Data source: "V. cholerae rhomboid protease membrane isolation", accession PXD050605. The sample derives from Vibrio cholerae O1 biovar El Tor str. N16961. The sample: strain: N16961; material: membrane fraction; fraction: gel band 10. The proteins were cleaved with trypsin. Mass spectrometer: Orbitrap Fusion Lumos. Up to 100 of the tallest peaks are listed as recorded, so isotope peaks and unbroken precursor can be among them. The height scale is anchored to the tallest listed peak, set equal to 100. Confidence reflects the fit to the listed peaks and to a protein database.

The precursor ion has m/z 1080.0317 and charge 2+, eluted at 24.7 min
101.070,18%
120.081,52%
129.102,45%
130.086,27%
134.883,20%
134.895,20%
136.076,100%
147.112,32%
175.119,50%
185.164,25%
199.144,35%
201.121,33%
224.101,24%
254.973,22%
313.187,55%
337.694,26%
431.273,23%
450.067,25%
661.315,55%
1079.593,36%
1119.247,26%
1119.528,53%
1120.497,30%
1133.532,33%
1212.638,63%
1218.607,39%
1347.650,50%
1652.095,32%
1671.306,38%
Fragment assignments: 175.119 is y1; 661.315 is y5; 1119.528 is y9; 1218.607 is y10; 1347.650 is y11; 199.144 is b2; 313.187 is b3
Possible peptides:
  VVNVGDEVEVMVLDIDEER: high, 90%
Modifications: none
Error: +1.1 ppm
Share of listed intensity explained: 31%
Cleavages seen: 7 of 18
Protein match: 30S ribosomal protein S1 (VC_1915, Q9KQT3)
Precursor neutral mass: 2158.049 Da
Stretches of unproven order: V4-V8, M11-D14, I15-E18